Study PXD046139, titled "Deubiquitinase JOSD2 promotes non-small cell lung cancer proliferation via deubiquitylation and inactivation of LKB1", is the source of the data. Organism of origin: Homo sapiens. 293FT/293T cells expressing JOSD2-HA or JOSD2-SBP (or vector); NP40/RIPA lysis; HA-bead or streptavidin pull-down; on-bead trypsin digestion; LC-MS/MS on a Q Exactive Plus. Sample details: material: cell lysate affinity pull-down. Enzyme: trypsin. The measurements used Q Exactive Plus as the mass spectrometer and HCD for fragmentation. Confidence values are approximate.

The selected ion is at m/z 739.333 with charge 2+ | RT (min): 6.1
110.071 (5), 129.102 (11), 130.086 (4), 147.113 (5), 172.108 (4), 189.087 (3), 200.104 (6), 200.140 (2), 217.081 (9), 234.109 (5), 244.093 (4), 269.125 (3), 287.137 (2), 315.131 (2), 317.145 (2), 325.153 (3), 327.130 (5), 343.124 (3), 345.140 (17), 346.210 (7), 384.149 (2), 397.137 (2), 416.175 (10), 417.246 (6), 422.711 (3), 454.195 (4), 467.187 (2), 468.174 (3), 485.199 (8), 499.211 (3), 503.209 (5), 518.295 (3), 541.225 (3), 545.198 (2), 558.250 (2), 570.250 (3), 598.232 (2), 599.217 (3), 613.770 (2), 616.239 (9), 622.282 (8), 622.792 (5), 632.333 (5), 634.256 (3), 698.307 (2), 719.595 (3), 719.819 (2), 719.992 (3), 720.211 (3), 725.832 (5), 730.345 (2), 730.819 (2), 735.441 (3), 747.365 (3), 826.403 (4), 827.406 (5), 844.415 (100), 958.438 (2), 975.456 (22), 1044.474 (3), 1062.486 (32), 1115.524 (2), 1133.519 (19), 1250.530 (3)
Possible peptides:
1) TDQASMPDNTAAQK - very strong, 99%
Modified residues: none; Elemental formula: C58H96N18O25S; Cleavages seen: 11 of 13; Precursor neutral mass: 1476.651 Da; Specificity: one end was not made by the enzyme
Assigned peaks: y1-18 at 129.102; y1-17 at 130.086; y1 at 147.113; QA-28 internal at 172.108; a2 at 189.087; QA internal at 200.104; b2 at 217.081; DQ internal at 244.093; QAS-18 internal at 269.125; QAS internal at 287.137; DQA internal at 315.131; a3 at 317.145; b3-18 at 327.130; b3 at 345.140; y3 at 346.210; b4 at 416.175; y4 at 417.246; y8(2+) at 422.711; b5-18 at 485.199; PDNTA internal at 499.211; b5 at 503.209; y5 at 518.295; PDNTAA internal at 570.250; b6-18 at 616.239; y12-18(2+) at 622.282; y12-17(2+) at 622.792; y6 at 632.333; b6 at 634.256; y7-17 at 730.345; parent-17(2+) at 730.819; y7 at 747.365; y8-18 at 826.403; y8 at 844.415; y9-17 at 958.438; y9 at 975.456; y10-18 at 1044.474; y10 at 1062.486; y11-18 at 1115.524; y11 at 1133.519